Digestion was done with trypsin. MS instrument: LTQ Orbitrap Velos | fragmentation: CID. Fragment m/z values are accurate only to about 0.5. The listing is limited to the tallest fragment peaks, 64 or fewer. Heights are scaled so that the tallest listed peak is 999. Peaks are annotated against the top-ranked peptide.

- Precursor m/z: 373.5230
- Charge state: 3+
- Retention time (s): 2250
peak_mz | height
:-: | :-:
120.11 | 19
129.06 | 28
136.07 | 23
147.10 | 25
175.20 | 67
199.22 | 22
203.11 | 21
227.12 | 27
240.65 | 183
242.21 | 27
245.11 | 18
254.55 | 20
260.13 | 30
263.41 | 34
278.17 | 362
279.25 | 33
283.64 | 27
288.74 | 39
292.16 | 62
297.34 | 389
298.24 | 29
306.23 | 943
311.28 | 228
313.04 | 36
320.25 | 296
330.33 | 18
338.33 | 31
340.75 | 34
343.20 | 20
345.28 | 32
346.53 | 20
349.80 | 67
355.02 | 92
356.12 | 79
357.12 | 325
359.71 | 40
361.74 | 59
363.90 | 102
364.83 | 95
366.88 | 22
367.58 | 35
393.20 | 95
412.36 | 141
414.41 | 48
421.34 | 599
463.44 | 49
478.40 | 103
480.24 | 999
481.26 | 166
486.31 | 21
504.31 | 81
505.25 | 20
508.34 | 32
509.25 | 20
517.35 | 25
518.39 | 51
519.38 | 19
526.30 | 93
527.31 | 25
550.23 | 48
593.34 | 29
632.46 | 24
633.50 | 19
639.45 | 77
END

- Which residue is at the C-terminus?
  The residue is lysine (K).

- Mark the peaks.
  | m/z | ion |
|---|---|
| 480.24 | y4+ |
| 421.34 | b7++ |
| 297.34 | y5++ |
| 278.17 | y2+ |
| 320.25 | b5++ |
| 311.28 | b5-H2O++ |
| 240.65 | y4++ |
| 481.26 | y4+ isotope |
| 412.36 | b7-H2O++ |
| 478.40 | y8++ |
| 363.90 | b6++ |
| 393.20 | y3+ |
| 526.30 | b4+ |
| 639.45 | b5+ |
| 292.16 | b2+ |
| 340.75 | y6++ |
| 260.13 | y2-H2O+ |
| 593.34 | y5+ |
| 527.31 | b4+ isotope |
| 147.10 | y1+ |
| 120.11 | immonium F |

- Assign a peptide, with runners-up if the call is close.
  YKFSISDMK
Probability: 0.99

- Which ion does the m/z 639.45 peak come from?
  m/z 639.45 = b5+; the first 5 residues (YKFSI), charge 1+.